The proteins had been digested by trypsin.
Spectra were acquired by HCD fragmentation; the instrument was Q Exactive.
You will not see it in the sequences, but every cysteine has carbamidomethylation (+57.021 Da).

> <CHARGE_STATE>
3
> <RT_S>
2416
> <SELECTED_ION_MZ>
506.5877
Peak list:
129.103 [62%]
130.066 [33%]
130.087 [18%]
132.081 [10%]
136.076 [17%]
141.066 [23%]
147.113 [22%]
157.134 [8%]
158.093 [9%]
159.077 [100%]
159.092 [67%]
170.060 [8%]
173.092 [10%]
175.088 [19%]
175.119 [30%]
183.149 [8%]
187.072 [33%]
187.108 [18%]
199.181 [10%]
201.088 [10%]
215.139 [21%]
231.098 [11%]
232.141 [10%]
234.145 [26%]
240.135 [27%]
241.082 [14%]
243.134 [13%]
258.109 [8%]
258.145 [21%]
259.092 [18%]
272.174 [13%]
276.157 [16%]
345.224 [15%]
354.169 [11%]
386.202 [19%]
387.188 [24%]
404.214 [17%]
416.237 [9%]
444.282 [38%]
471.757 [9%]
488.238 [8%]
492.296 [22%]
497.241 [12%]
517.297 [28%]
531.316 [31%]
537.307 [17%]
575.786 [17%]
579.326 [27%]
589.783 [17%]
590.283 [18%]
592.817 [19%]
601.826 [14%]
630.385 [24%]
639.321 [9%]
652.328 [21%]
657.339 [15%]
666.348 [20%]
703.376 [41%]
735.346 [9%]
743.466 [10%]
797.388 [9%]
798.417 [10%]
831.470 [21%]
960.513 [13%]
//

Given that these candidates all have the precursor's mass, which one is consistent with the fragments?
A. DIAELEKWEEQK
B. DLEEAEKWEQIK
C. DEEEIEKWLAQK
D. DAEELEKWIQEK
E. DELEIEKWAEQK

Select D (DAEELEKWIQEK). For the b and y ions, the match counts are 2 for A, 6 for B, 1 for C, 12 for D and 2 for E.

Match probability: 99%
What each peak is: 129.103 -> y1-H2O; 130.066 -> y2-NH3++; 130.087 -> y1-NH3; 147.113 -> y1; 159.077 -> a2; 159.092 -> immonium W; 173.092 -> AE-CO internal; 187.072 -> b2; 201.088 -> AE internal; 215.139 -> EL-CO internal; 231.098 -> EE-CO internal; 241.082 -> EE-H2O internal; 243.134 -> EL internal; 258.109 -> QE internal; 258.145 -> y2-H2O; 259.092 -> EE internal; 276.157 -> y2; 386.202 -> y3-H2O; 387.188 -> y3-NH3; 404.214 -> y3; 416.237 -> y6++; 471.757 -> y7-H2O++; 517.297 -> y4; 537.307 -> y8++; 592.817 -> y9-H2O++; 601.826 -> y9++; 657.339 -> y10-H2O++; 666.348 -> y10++; 703.376 -> y5; 831.470 -> y6; 960.513 -> y7